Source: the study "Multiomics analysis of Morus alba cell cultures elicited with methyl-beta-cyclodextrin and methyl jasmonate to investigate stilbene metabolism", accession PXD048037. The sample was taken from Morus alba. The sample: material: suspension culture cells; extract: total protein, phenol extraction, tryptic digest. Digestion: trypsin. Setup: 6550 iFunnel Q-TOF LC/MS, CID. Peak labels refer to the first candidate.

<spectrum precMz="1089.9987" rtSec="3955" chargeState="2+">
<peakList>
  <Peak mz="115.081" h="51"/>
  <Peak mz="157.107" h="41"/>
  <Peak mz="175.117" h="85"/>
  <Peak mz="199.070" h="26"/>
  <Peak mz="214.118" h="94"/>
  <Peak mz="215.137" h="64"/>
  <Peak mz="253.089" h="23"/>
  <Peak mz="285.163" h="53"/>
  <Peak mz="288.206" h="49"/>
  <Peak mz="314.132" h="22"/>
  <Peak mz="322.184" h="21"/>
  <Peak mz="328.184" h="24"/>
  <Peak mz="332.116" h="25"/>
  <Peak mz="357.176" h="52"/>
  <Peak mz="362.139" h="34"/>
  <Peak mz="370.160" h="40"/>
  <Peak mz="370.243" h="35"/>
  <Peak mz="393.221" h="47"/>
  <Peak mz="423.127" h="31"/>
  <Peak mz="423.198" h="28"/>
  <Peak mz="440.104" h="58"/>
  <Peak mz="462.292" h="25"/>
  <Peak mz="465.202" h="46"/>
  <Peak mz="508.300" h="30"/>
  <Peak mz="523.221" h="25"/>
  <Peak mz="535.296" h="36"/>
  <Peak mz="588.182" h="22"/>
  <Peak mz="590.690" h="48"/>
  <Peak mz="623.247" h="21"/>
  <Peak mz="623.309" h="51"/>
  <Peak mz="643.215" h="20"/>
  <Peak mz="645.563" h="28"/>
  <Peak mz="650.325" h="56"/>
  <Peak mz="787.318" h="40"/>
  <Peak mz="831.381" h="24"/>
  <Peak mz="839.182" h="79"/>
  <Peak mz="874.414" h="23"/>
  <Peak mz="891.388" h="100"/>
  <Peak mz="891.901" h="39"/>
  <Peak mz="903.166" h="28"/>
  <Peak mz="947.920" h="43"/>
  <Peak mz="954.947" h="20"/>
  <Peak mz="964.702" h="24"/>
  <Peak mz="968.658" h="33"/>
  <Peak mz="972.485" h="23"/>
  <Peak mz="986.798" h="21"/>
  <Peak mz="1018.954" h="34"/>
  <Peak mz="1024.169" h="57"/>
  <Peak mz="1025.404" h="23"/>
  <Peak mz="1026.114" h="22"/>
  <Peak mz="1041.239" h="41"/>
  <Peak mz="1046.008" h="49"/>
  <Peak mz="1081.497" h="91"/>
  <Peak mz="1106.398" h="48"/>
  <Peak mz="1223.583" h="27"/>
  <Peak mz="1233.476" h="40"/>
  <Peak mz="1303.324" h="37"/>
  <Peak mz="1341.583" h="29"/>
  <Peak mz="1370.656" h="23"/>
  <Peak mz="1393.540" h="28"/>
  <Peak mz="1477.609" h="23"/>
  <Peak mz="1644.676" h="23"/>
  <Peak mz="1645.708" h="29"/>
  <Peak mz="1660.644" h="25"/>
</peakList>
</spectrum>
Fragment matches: 175.117 = y1; 288.206 = y2; 874.414 = y8; 1644.676 = y14; 891.388 = y15++; 947.920 = y16++; 1018.954 = y18++; 214.118 = b3; 535.296 = b6; 650.325 = b7; 1477.609 = b14; 157.107 = y1-H2O; 1081.497 = prec-NH3++; 322.184 = internal ALH; 393.221 = internal AALH
What it could be:
1) AAAALHDC(cam)FSNFGDAVDEIR (very strong)
Mods: carbamidomethylation on C8
Calculated monoisotopic mass: 2177.9800 Da
Error: +1.3 ppm
Matched intensity: 31%
Bond coverage: 10 of 19
Protein: 21 kDa protein (L484_011998, W9RGV6)
Location: 111-130
Neutral mass: 2177.983 Da
Stretches of unproven order: C8-F12, G13-D14, A15-E18